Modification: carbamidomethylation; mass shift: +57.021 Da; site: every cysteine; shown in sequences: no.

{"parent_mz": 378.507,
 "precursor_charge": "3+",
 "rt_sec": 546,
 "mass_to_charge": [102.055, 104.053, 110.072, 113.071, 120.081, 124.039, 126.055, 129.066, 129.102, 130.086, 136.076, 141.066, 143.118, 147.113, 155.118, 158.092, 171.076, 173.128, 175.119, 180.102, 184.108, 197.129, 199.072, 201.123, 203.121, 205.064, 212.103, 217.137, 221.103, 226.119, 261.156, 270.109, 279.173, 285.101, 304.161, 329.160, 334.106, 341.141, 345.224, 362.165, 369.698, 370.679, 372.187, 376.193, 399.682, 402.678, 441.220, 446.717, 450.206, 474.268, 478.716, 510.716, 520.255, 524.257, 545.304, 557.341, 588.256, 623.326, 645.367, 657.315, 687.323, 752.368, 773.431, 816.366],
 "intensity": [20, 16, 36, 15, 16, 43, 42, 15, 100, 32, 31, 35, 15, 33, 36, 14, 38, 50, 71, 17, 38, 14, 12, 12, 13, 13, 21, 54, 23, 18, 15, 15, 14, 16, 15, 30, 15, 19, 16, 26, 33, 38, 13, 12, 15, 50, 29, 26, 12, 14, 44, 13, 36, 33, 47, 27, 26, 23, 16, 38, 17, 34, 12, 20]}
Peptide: ESIM[Oxidation]HMQNK
Assignment confidence: secure
Modified residues: oxidation on M4
Molecular formula: C45H76N14O16S2
Monoisotopic mass: 1132.5005 Da
Bond coverage: 5 of 8
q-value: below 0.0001
Precursor neutral mass: 1132.499 Da
Residues whose order the peaks leave open: E1-I3, M6-Q7
Labelled peaks:
y1-H2O+ 129.102
y6++ 402.678
y5+ 657.315
y6-CH4SO++ 370.679
imm H 110.072
y4+ 520.255
y1+ 147.113
y1-NH3+ 130.086
y5++ 329.160
a1+ 102.055
imm M 104.053
y2+ 261.156
y3-NH3+ 372.187
b2-H2O+ 199.072

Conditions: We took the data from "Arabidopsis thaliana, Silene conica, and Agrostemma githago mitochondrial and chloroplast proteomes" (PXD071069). Recorded for this sample: organism: Arabidopsis thaliana; strain: Col-0; material: purified chloroplasts from rosette leaves; time: about 9 weeks after sowing; medium: potting mix, short day (10 h light); extract: PreOmics iST lysis, S-trap tryptic digest. Digestion enzyme: trypsin. Spectra from Q Exactive HF, fragmentation method HCD.